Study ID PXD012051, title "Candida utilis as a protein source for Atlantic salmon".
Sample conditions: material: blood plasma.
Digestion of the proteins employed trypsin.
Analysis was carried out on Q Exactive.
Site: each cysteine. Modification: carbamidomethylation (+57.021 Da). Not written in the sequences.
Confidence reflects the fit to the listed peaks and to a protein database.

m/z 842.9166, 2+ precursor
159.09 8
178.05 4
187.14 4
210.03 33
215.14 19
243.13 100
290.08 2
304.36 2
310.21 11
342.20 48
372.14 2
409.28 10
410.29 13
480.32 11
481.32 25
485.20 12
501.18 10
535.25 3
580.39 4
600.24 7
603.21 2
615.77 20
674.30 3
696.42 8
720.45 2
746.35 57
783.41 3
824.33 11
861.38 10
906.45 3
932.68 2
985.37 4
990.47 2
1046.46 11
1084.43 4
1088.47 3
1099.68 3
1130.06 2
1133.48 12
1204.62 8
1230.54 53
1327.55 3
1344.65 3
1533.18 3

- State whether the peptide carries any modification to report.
  No, none.

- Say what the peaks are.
  535.25 is y4 | 746.35 is y6 +PN | 861.38 is y7 +D | 1046.46 is y9 +GQ | 1133.48 is y10 +S | 1230.54 is y11 +P | 615.77 is y11 2+ | 243.13 is b2 +LE | 342.20 is b3 +V | 215.14 is a2 | 290.08 is internal CE | 310.21 is internal VLP | 485.20 is internal PSGQD | 501.18 is internal PNCE | 600.24 is internal PNCEV

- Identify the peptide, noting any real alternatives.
  LEVLPSGQDPNCEVK, 99%

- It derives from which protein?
  Interleukin 1 receptor accessory protein (il-1racp, Q70YG5), residues 141 to 155.

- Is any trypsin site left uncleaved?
  The peptide contains none.

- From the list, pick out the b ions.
  b2 and b3.